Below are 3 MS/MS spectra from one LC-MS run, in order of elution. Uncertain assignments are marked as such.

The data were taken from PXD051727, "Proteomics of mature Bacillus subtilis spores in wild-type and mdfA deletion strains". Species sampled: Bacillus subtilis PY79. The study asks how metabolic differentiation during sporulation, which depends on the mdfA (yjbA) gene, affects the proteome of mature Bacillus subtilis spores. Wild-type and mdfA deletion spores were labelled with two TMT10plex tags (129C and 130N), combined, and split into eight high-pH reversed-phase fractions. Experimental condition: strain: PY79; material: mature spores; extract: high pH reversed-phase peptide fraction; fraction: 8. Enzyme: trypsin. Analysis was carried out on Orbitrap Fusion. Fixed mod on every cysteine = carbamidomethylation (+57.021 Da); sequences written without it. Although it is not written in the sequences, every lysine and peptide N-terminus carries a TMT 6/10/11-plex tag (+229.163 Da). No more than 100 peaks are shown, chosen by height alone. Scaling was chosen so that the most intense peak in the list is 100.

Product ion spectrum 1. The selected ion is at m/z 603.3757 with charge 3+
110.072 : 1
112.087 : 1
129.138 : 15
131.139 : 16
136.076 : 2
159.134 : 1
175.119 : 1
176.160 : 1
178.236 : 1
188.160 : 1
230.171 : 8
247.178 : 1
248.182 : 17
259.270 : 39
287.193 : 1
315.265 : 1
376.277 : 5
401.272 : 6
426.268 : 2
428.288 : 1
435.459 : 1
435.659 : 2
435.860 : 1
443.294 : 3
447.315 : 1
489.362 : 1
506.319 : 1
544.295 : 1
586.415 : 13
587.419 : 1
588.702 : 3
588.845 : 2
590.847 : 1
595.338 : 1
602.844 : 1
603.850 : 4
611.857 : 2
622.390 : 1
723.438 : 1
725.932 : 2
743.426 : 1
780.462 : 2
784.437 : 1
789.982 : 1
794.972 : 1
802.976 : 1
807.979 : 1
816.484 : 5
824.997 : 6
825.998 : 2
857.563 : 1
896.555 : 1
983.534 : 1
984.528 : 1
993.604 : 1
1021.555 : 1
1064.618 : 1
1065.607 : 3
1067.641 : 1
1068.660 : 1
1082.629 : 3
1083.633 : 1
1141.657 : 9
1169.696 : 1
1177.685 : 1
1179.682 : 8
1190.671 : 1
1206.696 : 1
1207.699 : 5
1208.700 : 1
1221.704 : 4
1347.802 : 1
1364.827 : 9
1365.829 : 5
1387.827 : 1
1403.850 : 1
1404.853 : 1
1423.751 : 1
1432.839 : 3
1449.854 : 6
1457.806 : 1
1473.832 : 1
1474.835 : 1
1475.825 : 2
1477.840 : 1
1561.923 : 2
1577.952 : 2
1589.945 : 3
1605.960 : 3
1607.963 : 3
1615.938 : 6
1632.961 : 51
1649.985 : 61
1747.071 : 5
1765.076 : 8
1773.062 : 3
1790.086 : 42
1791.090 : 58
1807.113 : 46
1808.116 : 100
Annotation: 376.28 -> y1 +K; 489.36 -> y2 +L; 586.42 -> y3 +P; 1364.83 -> y11; 287.19 -> b1 +G; 443.29 -> b2 +R; 1065.61 -> b9; 1221.70 -> b10 +R; 896.56 -> y6-NH3; 993.60 -> y7-NH3; 1347.80 -> y11-NH3; 426.27 -> b2-NH3; 622.39 -> b4-NH3; 723.44 -> b5-NH3; 780.46 -> b6-NH3; 1807.11 -> parent; 112.09 -> R-NH3 immonium; 230.17 -> tag ion; 129.14 -> reporter; 131.14 -> reporter; 587.42 -> y3 iso1; 1365.83 -> y11 iso1; 1808.12 -> parent iso1
Best match: GRPVTGPGNRPLK via the M+1 peak, probability 0.70

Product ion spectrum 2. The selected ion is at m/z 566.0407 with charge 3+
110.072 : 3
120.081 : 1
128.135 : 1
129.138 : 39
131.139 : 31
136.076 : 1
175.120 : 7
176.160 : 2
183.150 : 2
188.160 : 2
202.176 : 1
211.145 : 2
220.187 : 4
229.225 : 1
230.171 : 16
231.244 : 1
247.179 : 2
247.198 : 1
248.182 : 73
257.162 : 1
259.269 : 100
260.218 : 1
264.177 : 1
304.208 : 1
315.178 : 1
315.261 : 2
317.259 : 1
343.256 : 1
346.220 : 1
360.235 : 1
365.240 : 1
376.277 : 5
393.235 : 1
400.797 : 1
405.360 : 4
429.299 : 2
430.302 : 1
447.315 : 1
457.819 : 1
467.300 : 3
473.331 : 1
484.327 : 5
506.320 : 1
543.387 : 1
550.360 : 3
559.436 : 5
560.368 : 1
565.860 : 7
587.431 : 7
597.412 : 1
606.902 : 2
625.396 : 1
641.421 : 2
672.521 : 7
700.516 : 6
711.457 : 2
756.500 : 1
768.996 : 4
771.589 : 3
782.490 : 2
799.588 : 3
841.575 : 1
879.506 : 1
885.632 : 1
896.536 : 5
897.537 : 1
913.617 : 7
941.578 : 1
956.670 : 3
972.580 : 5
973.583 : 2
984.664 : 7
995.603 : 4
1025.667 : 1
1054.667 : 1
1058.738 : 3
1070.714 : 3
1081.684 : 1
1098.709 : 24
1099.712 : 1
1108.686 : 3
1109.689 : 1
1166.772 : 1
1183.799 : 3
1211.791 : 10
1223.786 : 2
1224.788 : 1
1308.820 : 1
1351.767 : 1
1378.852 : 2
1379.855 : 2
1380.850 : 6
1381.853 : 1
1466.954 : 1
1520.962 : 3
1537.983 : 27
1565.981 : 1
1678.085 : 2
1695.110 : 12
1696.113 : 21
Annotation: 175.12 -> y1 +R; 484.33 -> y4 +PIV; 597.41 -> y5 +L; 711.46 -> y6 +N; 782.49 -> y7 +A; 896.54 -> y8 +N; 995.60 -> y9 +V; 1108.69 -> y10 +I; 587.43 -> b1 +K; 700.52 -> b2 +I; 799.59 -> b3 +V; 984.66 -> b5 +NA; 1098.71 -> b6 +N; 1211.79 -> b7 +L; 257.16 -> y2-NH3; 467.30 -> y4-NH3; 879.51 -> y8-NH3; 1081.68 -> b6-NH3; 559.44 -> a1; 672.52 -> a2; 771.59 -> a3; 956.67 -> a5; 1070.71 -> a6; 1183.80 -> a7; 1695.11 -> parent; 230.17 -> tag ion; 128.14 -> reporter; 129.14 -> reporter; 131.14 -> reporter; 897.54 -> y8 iso1; 1099.71 -> b6 iso1; 1109.69 -> y10 iso1; 1696.11 -> parent iso1
Best match: KIVNANLPIVR via the M+1 peak, probability 0.99

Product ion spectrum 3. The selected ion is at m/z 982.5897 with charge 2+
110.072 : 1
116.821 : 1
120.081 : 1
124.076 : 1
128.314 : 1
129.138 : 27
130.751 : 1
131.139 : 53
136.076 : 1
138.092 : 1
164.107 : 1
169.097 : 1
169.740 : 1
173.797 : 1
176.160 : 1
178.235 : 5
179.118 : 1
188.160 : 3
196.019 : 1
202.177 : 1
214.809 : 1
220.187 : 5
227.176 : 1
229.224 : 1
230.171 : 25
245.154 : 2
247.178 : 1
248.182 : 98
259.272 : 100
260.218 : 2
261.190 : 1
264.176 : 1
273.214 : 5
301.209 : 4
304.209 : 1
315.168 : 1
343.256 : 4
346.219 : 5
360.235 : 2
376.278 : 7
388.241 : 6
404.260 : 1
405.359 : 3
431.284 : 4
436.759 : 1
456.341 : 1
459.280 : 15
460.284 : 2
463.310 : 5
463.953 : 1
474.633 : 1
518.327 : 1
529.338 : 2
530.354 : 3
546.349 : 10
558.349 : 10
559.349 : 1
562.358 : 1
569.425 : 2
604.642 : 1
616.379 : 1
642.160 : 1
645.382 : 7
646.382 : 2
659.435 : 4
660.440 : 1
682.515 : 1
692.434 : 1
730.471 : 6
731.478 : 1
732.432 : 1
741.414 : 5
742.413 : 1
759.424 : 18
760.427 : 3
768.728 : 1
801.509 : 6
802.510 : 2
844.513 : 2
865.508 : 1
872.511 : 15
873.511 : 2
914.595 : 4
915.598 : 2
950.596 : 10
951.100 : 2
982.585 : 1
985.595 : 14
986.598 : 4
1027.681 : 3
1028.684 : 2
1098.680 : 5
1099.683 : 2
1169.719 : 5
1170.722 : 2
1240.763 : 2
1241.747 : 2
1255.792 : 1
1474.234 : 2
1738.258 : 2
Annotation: 376.28 -> y1 +K; 463.31 -> y2 +S; 865.51 -> y6; 301.21 -> b1 +A; 388.24 -> b2 +S; 459.28 -> b3 +A; 558.35 -> b4 +V; 645.38 -> b5 +S; 759.42 -> b6 +N; 872.51 -> b7 +I; 985.60 -> b8 +L; 1098.68 -> b9 +I; 1169.72 -> b10 +A; 1240.76 -> b11 +A; 546.35 -> y3-CH4SO; 659.44 -> y4-CH4SO; 730.47 -> y5-CH4SO; 801.51 -> y6-CH4SO; 914.60 -> y7-CH4SO; 1027.68 -> y8-CH4SO; 741.41 -> b6-H2O; 273.21 -> a1; 431.28 -> a3; 530.35 -> a4; 844.51 -> a7; 315.17 -> int SNI; 230.17 -> tag ion; 129.14 -> reporter; 131.14 -> reporter; 460.28 -> b3 iso1; 559.35 -> b4 iso1; 646.38 -> b5 iso1; 660.44 -> y4-CH4SO iso1; 731.48 -> y5-CH4SO iso1; 742.41 -> b6-H2O iso1; 760.43 -> b6 iso1; 802.51 -> y6-CH4SO iso1; 873.51 -> b7 iso1; 915.60 -> y7-CH4SO iso1; 986.60 -> b8 iso1; 1028.68 -> y8-CH4SO iso1; 1099.68 -> b9 iso1; 1170.72 -> b10 iso1
Best match: ASAVSNILIAAIM[Oxidation]SK via the M+1 peak, probability 0.99